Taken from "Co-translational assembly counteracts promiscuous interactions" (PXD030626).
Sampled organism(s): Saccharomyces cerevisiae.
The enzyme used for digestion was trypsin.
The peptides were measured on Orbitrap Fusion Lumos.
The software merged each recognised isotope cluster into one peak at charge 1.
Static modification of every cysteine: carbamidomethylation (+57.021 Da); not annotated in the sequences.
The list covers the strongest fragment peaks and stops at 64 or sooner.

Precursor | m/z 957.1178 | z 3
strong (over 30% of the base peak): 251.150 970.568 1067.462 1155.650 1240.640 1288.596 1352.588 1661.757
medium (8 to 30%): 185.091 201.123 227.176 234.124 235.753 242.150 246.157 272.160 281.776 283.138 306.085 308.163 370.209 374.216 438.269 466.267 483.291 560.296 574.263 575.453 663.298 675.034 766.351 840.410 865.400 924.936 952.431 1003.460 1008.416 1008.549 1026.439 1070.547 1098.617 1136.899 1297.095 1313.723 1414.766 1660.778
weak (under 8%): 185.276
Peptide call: LLQGALSSDGGAFGSGVGDLDSSM(+15.99)AWQAR [90%]
Modified residues: oxidation on M24 | Cleavages seen: 10 of 28 | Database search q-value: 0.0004 | Protein: Vacuolar protein sorting-associated protein 68 (VPS68, Q12016) | Taxon: Saccharomyces cerevisiae | Residues whose order the peaks leave open: Q3-A5, L6-A12, F13-V17, G18-L20, S23-A25, A28-R29
Assignments: 246.157 = y2 +AR | 374.216 = y3 +Q | 560.296 = y4 +W | 865.400 = y7 +SM(+15.99)A | 952.431 = y8 +S | 1067.462 = y9 +D | 1352.588 = y12 +GDL | 227.176 = b2 +LL | 483.291 = b5 +QGA | 1070.547 = b12 | 1003.460 = y9-CH4SO | 1288.596 = y12-CH4SO | 466.267 = b5-NH3 | 242.150 = int. GAL | 272.160 = int. ALS | 370.209 = int. LQGA